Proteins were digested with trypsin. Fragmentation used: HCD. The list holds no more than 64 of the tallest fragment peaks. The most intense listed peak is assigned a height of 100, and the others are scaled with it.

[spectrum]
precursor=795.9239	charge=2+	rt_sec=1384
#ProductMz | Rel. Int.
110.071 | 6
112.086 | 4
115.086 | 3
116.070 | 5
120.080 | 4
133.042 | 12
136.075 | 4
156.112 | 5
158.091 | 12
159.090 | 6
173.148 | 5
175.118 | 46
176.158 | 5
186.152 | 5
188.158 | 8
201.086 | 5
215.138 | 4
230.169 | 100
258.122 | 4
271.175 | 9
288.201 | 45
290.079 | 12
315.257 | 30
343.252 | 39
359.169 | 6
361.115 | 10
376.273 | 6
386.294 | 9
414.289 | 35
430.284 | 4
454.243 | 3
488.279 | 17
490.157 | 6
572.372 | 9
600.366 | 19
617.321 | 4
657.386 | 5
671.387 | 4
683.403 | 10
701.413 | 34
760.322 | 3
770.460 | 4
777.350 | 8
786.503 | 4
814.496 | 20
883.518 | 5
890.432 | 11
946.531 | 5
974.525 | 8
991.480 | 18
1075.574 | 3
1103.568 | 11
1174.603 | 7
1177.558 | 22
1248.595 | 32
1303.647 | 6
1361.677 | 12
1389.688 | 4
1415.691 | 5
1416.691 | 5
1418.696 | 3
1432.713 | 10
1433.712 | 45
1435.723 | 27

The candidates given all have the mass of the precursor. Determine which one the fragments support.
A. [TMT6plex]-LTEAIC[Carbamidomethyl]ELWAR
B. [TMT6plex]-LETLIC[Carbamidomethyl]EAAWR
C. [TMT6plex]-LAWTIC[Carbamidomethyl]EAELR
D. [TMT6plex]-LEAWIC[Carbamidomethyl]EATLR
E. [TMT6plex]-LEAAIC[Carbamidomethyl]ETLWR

C fits best. How many b and y ions does each candidate match? 3 for A, 3 for B, 18 for C, 5 for D and 3 for E.

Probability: 99%
Peaks accounted for: imm. R-NH3 = 112.086 | imm. C(cam) = 133.042 | y1-NH3 = 158.091 | imm. W = 159.090 | y1 = 175.118 | int. EA = 201.086 | int. TI = 215.138 | cleaved tag = 230.169 | int. AW = 258.122 | y2-NH3 = 271.175 | y2 = 288.201 | int. C[Carbamidomethyl]E = 290.079 | a1 = 315.257 | b1 = 343.252 | int. AWT = 359.169 | int. C[Carbamidomethyl]EA = 361.115 | a2 = 386.294 | b2 = 414.289 | y4 = 488.279 | int. C[Carbamidomethyl]EAE = 490.157 | a3 = 572.372 | b3 = 600.366 | y5 = 617.321 | b4-H2O = 683.403 | b4 = 701.413 | y6-NH3 = 760.322 | y6 = 777.350 | a5 = 786.503 | b5 = 814.496 | y7 = 890.432 | a6 = 946.531 | b6 = 974.525 | y8 = 991.480 | a7 = 1075.574 | b7 = 1103.568 | b8 = 1174.603 | y9 = 1177.558 | y10 = 1248.595 | b9 = 1303.647